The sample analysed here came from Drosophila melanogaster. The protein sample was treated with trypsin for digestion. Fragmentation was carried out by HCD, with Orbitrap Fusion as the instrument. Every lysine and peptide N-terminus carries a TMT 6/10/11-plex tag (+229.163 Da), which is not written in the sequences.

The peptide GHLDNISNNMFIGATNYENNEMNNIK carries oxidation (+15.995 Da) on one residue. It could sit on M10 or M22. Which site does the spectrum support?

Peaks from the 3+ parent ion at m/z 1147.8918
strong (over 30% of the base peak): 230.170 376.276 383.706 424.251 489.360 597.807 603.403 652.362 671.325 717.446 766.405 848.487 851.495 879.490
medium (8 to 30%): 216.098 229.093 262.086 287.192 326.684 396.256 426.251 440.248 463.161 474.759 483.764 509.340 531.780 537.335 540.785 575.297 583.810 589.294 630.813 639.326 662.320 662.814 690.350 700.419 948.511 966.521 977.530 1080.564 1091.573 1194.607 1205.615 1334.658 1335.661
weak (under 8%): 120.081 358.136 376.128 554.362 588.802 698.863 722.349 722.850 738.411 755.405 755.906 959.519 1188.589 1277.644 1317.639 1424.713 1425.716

Modification site M10, peptide GHLDNISNNM(ox)FIGATNYENNEMNNIK. A modification at M10 accounts for b10 2+ at 671.325, y5 at 848.487 and y6 at 977.530, whereas one at M22 does not.

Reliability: 0.99
Annotation: imm F at 120.081, int(TN) at 216.098, int(NN) at 229.093, intact tag at 230.170, int(NM(ox)) at 262.086, b1 at 287.192, b4 2+ at 326.684, int(ENN) at 358.136, int(NNM(ox)) at 376.128, y1 at 376.276, b5 2+ at 383.706, a2 at 396.256, b2 at 424.251, b6 2+ at 440.248, int(SNNM(ox)) at 463.161, b7-H2O 2+ at 474.759, b7 2+ at 483.764, y2 at 489.360, a3 at 509.340, b8-H2O 2+ at 531.780, b3 at 537.335, b8 2+ at 540.785, b9-H2O 2+ at 588.802, b9-NH3 2+ at 589.294, b9 2+ at 597.807, y3 at 603.403, b4 at 652.362, b10-H2O 2+ at 662.320, b10-NH3 2+ at 662.814, b10 2+ at 671.325, y4-NH3 at 700.419, y4 at 717.446, a5 at 738.411, b5 at 766.405, y5 at 848.487, a6 at 851.495, b6 at 879.490, b7-H2O at 948.511, y6-H2O at 959.519, b7 at 966.521, y6 at 977.530, b8 at 1080.564, y7 at 1091.573, y8-NH3 at 1188.589, b9 at 1194.607, y8 at 1205.615, b10-CH4SO at 1277.644, y9-NH3 at 1317.639, y9 at 1334.658, y9 M+1 at 1335.661, b11-CH4SO at 1424.713, b11-CH4SO M+1 at 1425.716